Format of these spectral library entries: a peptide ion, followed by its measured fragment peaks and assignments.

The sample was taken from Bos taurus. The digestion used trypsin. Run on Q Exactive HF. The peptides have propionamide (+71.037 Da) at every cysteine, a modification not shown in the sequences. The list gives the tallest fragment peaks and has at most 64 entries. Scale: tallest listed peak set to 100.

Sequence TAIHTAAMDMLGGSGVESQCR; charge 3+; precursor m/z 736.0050
157.097 4 internal-GV
171.148 4
173.093 5 b2
175.119 10 y1
184.072 4 internal-GGS-H2O
201.124 4
202.083 5 internal-GGS
217.082 6 internal-ES
219.080 5 internal-MD-CO
241.094 5
247.074 6 internal-MD
275.208 4
297.156 4
303.566 4
330.175 7
340.162 4
349.165 14 y2
423.234 6 b4
456.716 20 b9(2+)
477.222 11 y3
484.236 6
508.238 5
519.284 4
522.234 7 b10(2+)
524.284 6 b5
564.255 63 y4
577.306 6 b6-H2O
578.779 5 b11(2+)
590.327 5
595.321 8 b6
607.287 5 b12(2+)
613.326 7
627.250 4
651.305 4
658.811 7
666.354 21 b7
675.288 10 y5-H2O
676.278 4 y5-NH3
693.298 96 y5
698.818 4 b15-H2O(2+)
718.379 8
726.358 4
740.347 5
792.365 25 y6
797.393 14 b8
849.387 62 y7
871.388 4
894.412 5 b9-H2O
912.424 95 b9
936.417 27 y8
959.491 5
975.429 5 y9-H2O
993.436 29 y9
1014.438 4
1015.473 13 a10
1025.457 7 b10-H2O
1032.449 19 y10-H2O
1043.465 73 b10
1050.462 100 y10
1138.537 5 b11-H2O
1156.551 14 b11
1163.540 9 y11
1213.563 7 b12
1396.626 4 b15-H2O
Match confidence: 0.99

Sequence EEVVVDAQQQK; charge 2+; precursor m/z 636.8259
107.645 32
126.055 41
138.055 69
147.114 28 y1
174.429 29
204.086 51
212.979 55
220.702 29
246.572 28
259.091 80 b2
260.613 33
271.593 28
308.055 26
340.152 36 b3-H2O
358.163 42 b3
370.815 26
426.105 31
717.357 65 y6
816.421 100 y7
915.498 40 y8
1015.601 30
Match confidence: 0.99

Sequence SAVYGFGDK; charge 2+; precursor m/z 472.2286
70.066 11
72.081 100 imm V
74.061 2
76.255 2
84.045 3
84.081 8 imm K-NH3
86.097 22
87.056 8
101.071 3
102.055 4
110.071 13
120.080 12 imm F
129.102 17 y1-H2O
130.086 5 y1-NH3
131.081 74 a2
136.076 21 imm Y
138.066 2
143.118 6 internal-AV-CO
147.113 12 y1
157.133 2
159.076 64 b2
170.059 3
171.112 4 internal-AV
173.128 25
175.119 4
193.096 2 internal-YG-CO
195.088 4
201.123 11
205.098 3 internal-GF
212.966 5
213.123 12
221.092 3 internal-YG
235.144 19 internal-VY-CO
240.134 3 b3-H2O
244.129 4 y2-H2O
253.118 4
257.138 2
258.145 19 b3
262.141 6 y2
263.139 5 internal-VY
285.135 3
302.161 5
308.171 24
319.161 18 y3
320.123 3 internal-FGD
323.182 3
328.707 8
342.157 2
359.180 3
372.223 2
375.236 2
377.144 3 internal-GFGD
427.245 6
455.239 7
466.228 11 y4
488.318 2
523.250 49 y5
540.207 2
559.357 2
645.348 2
656.405 7
686.313 54 y6
743.437 11
785.381 20 y7
Match confidence: 0.99

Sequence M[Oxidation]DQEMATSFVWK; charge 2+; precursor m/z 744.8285
120.081 58 imm F
129.102 46 y1-H2O
130.016 36
136.076 29
147.113 44 y1
159.092 45 imm W
166.421 26
175.119 34
227.176 29
253.764 24
263.069 62 b2
327.129 51 b3-CH4SO
333.191 94 y2
391.126 70 b3
432.260 30 y3
479.573 27
485.304 32
520.169 54 b4
577.849 34
628.276 28
666.362 33 y5
727.372 31
728.361 57
767.417 58 y6
830.425 38
838.441 100 y7
853.497 36
953.832 32
969.486 59 y8
1056.585 29
1098.532 72 y9
1341.604 39 y11
Match confidence: 0.99